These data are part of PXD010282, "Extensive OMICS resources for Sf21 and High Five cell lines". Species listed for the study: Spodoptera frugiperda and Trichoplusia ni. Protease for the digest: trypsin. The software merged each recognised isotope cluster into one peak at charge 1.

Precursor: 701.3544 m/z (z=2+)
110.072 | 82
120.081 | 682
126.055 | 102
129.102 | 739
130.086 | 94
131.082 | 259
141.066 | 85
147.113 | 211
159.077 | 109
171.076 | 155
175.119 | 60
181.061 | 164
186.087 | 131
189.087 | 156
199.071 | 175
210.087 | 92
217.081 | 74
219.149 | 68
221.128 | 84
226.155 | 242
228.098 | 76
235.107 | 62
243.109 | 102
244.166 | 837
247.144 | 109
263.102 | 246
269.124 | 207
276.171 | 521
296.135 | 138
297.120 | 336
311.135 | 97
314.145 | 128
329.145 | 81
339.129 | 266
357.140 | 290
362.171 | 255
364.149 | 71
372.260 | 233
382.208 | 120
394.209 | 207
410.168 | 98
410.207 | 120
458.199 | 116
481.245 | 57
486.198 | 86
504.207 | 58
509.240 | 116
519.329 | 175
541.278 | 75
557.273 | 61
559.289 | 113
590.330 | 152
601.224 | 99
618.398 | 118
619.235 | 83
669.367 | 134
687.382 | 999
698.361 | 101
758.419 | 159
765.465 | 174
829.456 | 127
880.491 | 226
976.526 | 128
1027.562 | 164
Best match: ESGTFDFVFKPK
Match probability: 99%
Elemental formula: C67H96N14O19
Calculated mass: 1400.6976 Da
Precursor mass error: -2.4 ppm
Matched intensity: 46%
Order taken from the database: E1-S2, G3-T4
Peak assignments: 120.081 = F immonium, 129.102 = y1-H2O, 130.086 = y1-NH3, 147.113 = y1, 189.087 = a2, 199.071 = b2-H2O, 217.081 = b2, 226.155 = y2-H2O, 244.166 = y2, 357.140 = b4-H2O, 362.171 = DFV internal, 364.149 = TFD internal, 372.260 = y3, 394.209 = FVF internal, 410.168 = FDF internal, 504.207 = b5-H2O, 509.240 = FDFV internal, 519.329 = y4, 618.398 = y5, 619.235 = b6-H2O, 765.465 = y6, 880.491 = y7, 1027.562 = y8